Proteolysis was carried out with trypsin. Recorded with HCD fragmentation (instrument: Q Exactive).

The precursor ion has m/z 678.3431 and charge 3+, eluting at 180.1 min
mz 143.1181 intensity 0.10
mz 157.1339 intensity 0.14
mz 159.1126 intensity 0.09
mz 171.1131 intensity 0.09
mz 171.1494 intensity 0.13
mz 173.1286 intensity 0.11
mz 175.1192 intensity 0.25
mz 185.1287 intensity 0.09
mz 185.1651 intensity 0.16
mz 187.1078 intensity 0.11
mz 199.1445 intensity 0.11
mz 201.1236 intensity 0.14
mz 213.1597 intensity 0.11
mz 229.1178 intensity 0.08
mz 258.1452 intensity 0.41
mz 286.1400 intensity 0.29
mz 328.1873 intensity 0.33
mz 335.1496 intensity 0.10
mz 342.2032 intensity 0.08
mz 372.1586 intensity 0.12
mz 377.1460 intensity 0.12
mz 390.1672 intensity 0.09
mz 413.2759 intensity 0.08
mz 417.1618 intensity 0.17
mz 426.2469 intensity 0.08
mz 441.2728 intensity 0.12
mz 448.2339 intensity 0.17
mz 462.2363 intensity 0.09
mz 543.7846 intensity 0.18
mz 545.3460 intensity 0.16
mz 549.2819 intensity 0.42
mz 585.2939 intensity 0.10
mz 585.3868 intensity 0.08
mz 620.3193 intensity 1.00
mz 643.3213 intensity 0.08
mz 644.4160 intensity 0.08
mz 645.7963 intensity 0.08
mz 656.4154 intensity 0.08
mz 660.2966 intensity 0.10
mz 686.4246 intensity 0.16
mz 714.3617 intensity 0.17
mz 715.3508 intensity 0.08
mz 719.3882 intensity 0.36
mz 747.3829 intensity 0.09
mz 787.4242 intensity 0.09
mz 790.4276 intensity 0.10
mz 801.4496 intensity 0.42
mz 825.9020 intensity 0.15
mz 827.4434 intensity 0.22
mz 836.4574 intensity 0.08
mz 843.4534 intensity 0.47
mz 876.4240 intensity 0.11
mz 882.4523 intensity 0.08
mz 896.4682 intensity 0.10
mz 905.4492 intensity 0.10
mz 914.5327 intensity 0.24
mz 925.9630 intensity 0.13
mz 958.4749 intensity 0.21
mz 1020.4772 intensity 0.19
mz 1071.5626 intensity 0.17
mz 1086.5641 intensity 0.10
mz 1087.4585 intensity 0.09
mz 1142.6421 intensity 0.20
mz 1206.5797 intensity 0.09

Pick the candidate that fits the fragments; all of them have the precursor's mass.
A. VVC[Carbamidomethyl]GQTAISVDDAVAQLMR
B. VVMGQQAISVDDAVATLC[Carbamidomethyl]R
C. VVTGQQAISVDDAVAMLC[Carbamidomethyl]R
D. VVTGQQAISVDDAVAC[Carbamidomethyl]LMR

Selected: B, VVMGQQAISVDDAVATLC[Carbamidomethyl]R. b and y ions matched to peaks: 2 for A, 14 for B, 4 for C and 2 for D.

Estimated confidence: 99%
Labelled peaks: 175.1192 (y1+) | 335.1496 (y2+) | 448.2339 (y3+) | 549.2819 (y4+) | 620.3193 (y5+) | 719.3882 (y6+) | 790.4276 (y7+) | 905.4492 (y8+) | 1020.4772 (y9+) | 1206.5797 (y11+) | 199.1445 (b2+) | 643.3213 (b6+) | 714.3617 (b7+) | 827.4434 (b8+) | 958.4749 (y18-H2O++) | 896.4682 (b9-H2O+) | 171.1494 (a2+) | 286.1400 (internal DAV) | 417.1618 (internal SVDD)
Probable second peptide in the scan: VLDLIDTPVTIR (2+, m/z 677.90): 213.1597 (b2+) | 328.1873 (b3+) | 441.2728 (b4+) | 686.4246 (y6+) | 801.4496 (y7+) | 914.5327 (y8+) | 1142.6421 (y10+)